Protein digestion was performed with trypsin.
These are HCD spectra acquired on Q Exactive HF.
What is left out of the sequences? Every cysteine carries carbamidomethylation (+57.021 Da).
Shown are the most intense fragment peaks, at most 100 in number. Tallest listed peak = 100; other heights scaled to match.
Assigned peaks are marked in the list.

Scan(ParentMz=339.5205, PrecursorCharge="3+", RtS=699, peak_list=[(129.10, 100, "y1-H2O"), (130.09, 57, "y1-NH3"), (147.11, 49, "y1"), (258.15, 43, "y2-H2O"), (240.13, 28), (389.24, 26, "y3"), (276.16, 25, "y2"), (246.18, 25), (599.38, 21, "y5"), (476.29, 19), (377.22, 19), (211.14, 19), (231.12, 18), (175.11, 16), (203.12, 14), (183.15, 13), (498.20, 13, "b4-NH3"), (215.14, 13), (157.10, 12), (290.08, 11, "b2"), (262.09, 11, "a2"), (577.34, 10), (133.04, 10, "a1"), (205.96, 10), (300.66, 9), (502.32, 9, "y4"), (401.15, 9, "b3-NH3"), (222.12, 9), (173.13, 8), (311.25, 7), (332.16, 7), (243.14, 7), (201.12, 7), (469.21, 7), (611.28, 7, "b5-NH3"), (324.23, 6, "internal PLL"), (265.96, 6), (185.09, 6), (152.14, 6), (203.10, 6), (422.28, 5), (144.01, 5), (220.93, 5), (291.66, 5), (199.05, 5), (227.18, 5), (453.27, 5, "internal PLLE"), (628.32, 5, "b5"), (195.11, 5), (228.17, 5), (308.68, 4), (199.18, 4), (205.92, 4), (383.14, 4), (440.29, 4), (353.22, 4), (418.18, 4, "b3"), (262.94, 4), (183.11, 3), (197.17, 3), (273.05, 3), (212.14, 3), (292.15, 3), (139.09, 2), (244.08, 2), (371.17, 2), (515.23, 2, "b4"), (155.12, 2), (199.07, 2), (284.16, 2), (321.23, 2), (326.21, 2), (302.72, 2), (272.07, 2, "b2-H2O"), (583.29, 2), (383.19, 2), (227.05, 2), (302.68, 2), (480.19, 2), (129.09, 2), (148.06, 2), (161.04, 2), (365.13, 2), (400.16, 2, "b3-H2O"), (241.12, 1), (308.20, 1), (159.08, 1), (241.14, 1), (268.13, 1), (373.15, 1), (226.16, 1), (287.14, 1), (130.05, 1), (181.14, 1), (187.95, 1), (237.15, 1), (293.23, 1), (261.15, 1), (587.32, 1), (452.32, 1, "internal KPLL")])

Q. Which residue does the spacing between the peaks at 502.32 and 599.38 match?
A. The gap equals 97.06 and corresponds to proline (P), which has a residue mass of 97.05.

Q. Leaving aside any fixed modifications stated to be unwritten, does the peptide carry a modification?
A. No, none to report.

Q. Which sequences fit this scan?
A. CEKPLLEK (very strong, 99%)